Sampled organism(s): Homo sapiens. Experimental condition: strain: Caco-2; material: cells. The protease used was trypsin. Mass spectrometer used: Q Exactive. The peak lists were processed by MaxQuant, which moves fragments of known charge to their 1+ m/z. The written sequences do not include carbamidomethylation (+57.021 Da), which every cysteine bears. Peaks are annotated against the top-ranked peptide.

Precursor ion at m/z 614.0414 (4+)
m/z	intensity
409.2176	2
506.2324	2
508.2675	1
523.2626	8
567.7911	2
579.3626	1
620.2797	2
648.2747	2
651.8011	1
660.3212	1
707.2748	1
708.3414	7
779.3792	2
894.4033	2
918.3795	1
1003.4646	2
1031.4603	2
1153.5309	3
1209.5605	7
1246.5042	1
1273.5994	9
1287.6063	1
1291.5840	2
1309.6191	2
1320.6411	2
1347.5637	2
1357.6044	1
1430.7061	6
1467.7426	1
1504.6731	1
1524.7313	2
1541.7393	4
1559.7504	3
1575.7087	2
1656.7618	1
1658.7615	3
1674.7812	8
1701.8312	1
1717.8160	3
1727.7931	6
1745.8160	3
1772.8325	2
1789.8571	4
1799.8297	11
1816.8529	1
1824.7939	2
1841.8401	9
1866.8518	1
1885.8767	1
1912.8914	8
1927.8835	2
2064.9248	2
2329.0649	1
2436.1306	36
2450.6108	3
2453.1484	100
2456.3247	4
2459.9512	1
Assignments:
mz,ion
2453.1484,precursor
1799.8297,b16-NH3
523.2626,y4
1674.7812,b14
1912.8914,b17-H2O
708.3414,y6
1430.7061,b12
1727.7931,b15-H2O
1541.7393,b13-H2O
1559.7504,b13
1717.8160,a15
1745.8160,b15
779.3792,y7
409.2176,y3
620.2797,y5-NH3
894.4033,y8
1003.4646,a8
1927.8835,y17
2064.9248,y18
1031.4603,b8
1309.6191,y12
506.2324,y4-NH3
918.3795,b7
1656.7618,b14-H2O
1816.8529,b16
508.2675,b4-H2O
ID: QLFHPEQLITGKEDAANNYAR and a calcium ion in place of two protons (+37.947 Da), position not fixed by the fragments
Match probability: 90%
Precursor neutral mass: 2452.136 Da